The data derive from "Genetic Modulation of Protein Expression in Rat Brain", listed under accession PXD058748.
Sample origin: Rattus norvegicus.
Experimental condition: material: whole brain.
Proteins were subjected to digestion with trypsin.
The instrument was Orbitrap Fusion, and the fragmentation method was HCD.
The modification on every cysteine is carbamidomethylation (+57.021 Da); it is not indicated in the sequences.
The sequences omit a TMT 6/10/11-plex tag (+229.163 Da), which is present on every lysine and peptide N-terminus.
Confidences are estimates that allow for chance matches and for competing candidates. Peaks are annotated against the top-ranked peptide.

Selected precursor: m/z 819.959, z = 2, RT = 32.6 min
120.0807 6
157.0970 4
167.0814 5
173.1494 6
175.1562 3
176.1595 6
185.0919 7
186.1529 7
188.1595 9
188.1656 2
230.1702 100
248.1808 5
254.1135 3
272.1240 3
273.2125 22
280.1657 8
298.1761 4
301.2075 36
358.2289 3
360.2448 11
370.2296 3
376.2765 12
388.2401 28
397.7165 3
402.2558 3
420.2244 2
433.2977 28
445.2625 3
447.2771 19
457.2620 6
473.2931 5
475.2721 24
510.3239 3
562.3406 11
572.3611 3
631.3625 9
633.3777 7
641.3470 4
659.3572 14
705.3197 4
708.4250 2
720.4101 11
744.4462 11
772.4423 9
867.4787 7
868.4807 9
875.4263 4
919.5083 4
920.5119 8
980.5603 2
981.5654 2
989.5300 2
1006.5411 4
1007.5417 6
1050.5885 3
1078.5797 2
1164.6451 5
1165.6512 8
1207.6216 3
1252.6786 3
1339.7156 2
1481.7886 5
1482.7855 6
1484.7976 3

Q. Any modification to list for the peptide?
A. No reportable modification.

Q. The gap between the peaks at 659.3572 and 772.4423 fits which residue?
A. The match is leucine or isoleucine (L/I): gap 113.0851, residue mass 113.0841.

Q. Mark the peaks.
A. 376.2765 = y1+, 433.2977 = y2+, 562.3406 = y3+, 633.3777 = y4+, 720.4101 = y5+, 867.4787 = y6+, 980.5603 = y7+, 1164.6451 = y9+, 301.2075 = b1+, 388.2401 = b2+, 475.2721 = b3+, 659.3572 = b5+, 772.4423 = b6+, 919.5083 = b7+, 1006.5411 = b8+, 370.2296 = b2-H2O+, 457.2620 = b3-H2O+, 641.3470 = b5-H2O+, 273.2125 = a1+, 360.2448 = a2+, 447.2771 = a3+, 631.3625 = a5+, 744.4462 = a6+, 157.0970 = internal-SP-CO, 167.0814 = internal-SP-H2O, 185.0919 = internal-SP, 254.1135 = internal-SSP-H2O, 272.1240 = internal-SSP, 280.1657 = internal-PSL-H2O, 298.1761 = internal-PSL, 120.0807 = F immonium, 230.1702 = whole tag, 981.5654 = y7+ isotope

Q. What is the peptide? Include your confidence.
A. ASSPSLFSAEGK [99%]

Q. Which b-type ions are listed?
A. b1, b2, b3, b5, b6, b7 and b8.

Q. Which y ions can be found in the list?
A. y1, y2, y3, y4, y5, y6, y7 and y9.